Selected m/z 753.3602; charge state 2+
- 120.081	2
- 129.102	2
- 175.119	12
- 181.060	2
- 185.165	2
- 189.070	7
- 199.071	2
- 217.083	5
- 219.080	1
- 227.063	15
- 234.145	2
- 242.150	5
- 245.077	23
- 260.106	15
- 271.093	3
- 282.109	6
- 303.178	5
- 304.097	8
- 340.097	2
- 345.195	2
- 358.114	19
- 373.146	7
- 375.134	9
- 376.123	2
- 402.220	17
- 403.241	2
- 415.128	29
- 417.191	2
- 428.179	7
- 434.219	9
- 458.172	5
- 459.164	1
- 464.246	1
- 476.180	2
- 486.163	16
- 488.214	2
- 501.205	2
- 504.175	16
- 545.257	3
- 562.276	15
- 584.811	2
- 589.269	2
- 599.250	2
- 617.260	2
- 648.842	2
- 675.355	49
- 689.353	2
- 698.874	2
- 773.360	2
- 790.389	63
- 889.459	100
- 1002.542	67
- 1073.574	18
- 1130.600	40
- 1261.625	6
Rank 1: EDMGAIVDIQMQR
Conf.: 99%
Modified residues: none | Elemental formula: C61H104N18O22S2 | Mass error: +3.0 ppm | Matched intensity: 85% | Bonds covered: 11 of 12 | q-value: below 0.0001 | Protein: Chaperone protein ClpB (clpB, Q57B27) | Measured neutral mass: 1504.706 Da
Fragment annotation: 175.12 y(1), 303.18 y(2), 434.22 y(3), 562.28 y(4), 675.36 y(5), 790.39 y(6), 889.46 y(7), 1002.54 y(8), 1073.57 y(9), 1130.60 y(10), 1261.63 y(11), 245.08 b(2), 376.12 b(3), 504.18 b(5), 617.26 b(6), 417.19 y(3)-NH3, 545.26 y(4)-NH3, 773.36 y(6)-NH3, 227.06 b(2)-H2O, 415.13 b(4)-H2O, 486.16 b(5)-H2O, 599.25 b(6)-H2O, 217.08 a(2), 476.18 a(5), 589.27 a(6), 189.07 int(MG), 242.15 int(IQ), 260.11 int(QM), 304.10 int(DMG), 375.13 int(DMGA), 488.21 int(DIQM)

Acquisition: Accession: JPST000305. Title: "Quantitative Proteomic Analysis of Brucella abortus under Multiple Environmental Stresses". Sample species: Brucella abortus. Experimental condition: strain: 104-M; material: cells. The enzyme used for digestion was trypsin. Run on Q Exactive.